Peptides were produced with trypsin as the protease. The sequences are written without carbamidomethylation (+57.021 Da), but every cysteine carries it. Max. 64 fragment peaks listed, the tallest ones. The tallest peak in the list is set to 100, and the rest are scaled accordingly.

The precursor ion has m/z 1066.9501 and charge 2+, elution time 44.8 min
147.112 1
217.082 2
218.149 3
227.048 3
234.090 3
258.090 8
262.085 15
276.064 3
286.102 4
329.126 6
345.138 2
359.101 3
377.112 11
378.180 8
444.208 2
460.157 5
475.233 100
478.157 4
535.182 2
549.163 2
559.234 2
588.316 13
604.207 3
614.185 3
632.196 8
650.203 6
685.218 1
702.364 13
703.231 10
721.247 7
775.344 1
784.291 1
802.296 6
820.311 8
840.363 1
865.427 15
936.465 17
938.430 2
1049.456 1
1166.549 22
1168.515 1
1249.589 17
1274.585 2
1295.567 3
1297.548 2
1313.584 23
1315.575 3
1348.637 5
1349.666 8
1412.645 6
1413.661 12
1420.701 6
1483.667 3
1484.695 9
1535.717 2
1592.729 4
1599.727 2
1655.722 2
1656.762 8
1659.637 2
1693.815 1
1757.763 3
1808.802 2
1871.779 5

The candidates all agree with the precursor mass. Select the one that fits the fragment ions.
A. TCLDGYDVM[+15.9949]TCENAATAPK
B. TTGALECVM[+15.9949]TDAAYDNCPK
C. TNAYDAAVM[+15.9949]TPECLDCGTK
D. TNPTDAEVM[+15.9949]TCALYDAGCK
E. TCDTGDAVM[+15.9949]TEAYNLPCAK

Answer: E (TCDTGDAVM[+15.9949]TEAYNLPCAK). Matched b and y ions by option: 3 for A, 1 for B, 1 for C, 1 for D and 21 for E.

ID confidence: firm
Peak identities:
- 147.11: y1
- 217.08: int DT
- 218.15: y2
- 234.09: a2
- 258.09: int PC
- 262.09: b2
- 276.06: int CD
- 329.13: int PCA
- 345.14: int TGDA
- 359.10: b3-18
- 377.11: b3
- 378.18: y3
- 460.16: b4-18
- 475.23: y4
- 478.16: b4
- 535.18: b5
- 588.32: y5
- 632.20: b6-18
- 650.20: b6
- 702.36: y6
- 703.23: b7-18
- 721.25: b7
- 802.30: b8-18
- 820.31: b8
- 865.43: y7
- 936.47: y8
- 1166.55: y10
- 1249.59: y11-64
- 1295.57: y11-18
- 1313.58: y11
- 1412.65: y12
- 1483.67: y13
- 1655.72: y15
- 1871.78: y17